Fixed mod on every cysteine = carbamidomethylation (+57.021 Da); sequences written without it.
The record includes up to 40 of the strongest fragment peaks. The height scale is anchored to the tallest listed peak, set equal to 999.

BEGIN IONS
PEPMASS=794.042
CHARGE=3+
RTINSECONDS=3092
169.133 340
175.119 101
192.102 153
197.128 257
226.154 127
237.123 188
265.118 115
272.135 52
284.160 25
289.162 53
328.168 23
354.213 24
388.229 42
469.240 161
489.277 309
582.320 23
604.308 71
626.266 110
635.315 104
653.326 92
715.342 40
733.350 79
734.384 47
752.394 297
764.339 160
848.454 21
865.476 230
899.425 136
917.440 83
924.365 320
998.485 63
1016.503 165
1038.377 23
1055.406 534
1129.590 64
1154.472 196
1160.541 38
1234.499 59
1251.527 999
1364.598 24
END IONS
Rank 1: YTPKQDPSVIPVMCCDTVNR
Estimated probability: 0.99
Theoretical neutral mass: 2379.1021 Da
Intensity explained: 85%
Measured neutral mass: 2379.104 Da
Order not shown by the fragments: Y1-T2, P3-D6, P7-S8
Matched peaks: 1251.53: y_10 | 1055.41: y_8 | 169.13: internal PV-CO | 924.37: y_7 | 489.28: y_4 | 197.13: internal PV | 1154.47: y_9 | 237.12: a_2 | 1016.50: b_9 | 469.24: internal PKQD | 764.34: y_6 | 899.43: b_8-H2O | 226.15: internal PK | 265.12: b_2 | 626.27: y_10^2 | 175.12: y_1 | 653.33: internal PKQDPS | 917.44: b_8 | 733.35: b_6 | 604.31: y_5 | 1129.59: b_10 | 998.49: b_9-H2O | 1234.50: y_10-NH3 | 289.16: y_2 | 272.14: y_2-NH3 | 388.23: y_3 | 715.34: b_6-H2O | 284.16: internal PSV | 354.21: internal PKQ | 1364.60: y_11 | 328.17: internal PVM | 1038.38: y_8-NH3

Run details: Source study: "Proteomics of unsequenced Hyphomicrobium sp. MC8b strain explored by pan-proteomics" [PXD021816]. Sample: Hyphomicrobium sp. MC8b. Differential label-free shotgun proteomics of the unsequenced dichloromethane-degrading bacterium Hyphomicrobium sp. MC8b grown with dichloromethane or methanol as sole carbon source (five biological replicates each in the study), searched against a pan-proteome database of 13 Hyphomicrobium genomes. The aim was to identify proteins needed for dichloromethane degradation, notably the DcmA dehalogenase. Experimental condition: strain: MC8b; material: cells; medium: mineral minimal medium; time: exponential phase; genome: PRJEB40967. Proteins were cut into peptides with trypsin. Analysis was carried out on Q Exactive HF.